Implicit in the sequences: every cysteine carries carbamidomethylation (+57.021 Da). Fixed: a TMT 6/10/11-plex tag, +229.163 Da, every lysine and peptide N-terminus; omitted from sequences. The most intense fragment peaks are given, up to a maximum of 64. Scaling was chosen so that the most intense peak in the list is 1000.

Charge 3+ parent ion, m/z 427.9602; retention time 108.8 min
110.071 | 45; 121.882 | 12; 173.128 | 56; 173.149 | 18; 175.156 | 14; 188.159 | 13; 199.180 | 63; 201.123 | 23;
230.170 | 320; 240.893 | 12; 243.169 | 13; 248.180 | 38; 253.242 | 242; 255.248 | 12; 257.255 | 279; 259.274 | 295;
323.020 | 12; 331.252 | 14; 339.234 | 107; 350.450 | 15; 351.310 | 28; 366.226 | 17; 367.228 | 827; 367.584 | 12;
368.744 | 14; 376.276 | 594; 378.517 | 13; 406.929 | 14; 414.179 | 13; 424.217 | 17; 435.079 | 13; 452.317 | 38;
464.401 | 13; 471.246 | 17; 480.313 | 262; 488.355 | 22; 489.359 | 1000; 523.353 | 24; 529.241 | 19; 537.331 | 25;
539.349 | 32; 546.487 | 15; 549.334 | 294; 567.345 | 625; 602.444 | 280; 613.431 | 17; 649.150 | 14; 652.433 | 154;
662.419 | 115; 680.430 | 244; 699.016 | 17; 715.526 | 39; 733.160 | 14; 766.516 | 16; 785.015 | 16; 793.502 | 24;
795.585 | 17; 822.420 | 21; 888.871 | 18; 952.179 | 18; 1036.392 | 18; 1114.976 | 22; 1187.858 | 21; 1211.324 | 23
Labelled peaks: 376.28: y1 +K; 489.36: y2 +L; 602.44: y3 +L; 715.53: y4 +I; 367.23: b1 +H; 480.31: b2 +L; 567.35: b3 +S; 680.43: b4 +I; 549.33: b3-H2O; 662.42: b4-H2O; 339.23: a1; 452.32: a2; 539.35: a3; 652.43: a4; 173.13: int LS-CO; 201.12: int LS; 110.07: imm H; 230.17: intact tag
Candidate sequences:
  HLSILLK (0.20)
  HLSIILK (0.20)
  HLSLLLK (0.20)
  HLSILIK (0.20)
These differ only by I and L, which have the same mass.
Observed mass: 1280.859 Da

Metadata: Organism(s): Mytilus galloprovincialis. Peptides were produced with trypsin as the protease. The experiment used LTQ Orbitrap Elite as its mass spectrometer.